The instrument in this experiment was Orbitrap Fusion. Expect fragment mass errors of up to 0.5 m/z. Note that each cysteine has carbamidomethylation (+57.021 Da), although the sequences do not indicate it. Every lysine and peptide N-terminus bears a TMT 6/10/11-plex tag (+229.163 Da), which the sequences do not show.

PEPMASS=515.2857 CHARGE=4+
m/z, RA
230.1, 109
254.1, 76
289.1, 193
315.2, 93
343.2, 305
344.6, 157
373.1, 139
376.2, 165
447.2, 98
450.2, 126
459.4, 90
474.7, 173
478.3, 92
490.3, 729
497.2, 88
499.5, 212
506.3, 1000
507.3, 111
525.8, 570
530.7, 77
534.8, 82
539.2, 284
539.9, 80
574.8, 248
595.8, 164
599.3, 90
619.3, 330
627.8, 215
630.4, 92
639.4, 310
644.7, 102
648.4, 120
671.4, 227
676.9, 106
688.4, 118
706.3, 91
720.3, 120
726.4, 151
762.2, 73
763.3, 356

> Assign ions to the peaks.
254.1 [b2++]; 315.2 [a1 or y4-H3PO4++]; 343.2 [b1]; 376.2 [y1]; 447.2 [y2]; 478.3 [a2]; 506.3 [b2]; 507.3 [b2 iso1]; 525.8 [y8-H3PO4++]; 539.2 [y7++]; 574.8 [y8++]; 599.3 [y9-H3PO4++]; 619.3 [b3]; 627.8 [y10-H3PO4++]; 639.4 [y9-H2O++]; 648.4 [y9++]; 671.4 [y11-H3PO4++]; 676.9 [y10++]; 688.4 [b4-H2O]; 706.3 [b4]; 720.3 [y11++]; 726.4 [y5-H3PO4]; 763.3 [b5]

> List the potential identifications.
IYISGM(ox)APRPS(ph)LAK
Chance of being right: 95%

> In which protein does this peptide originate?
Vitronectin (VTN, P04004), residues 354 to 367.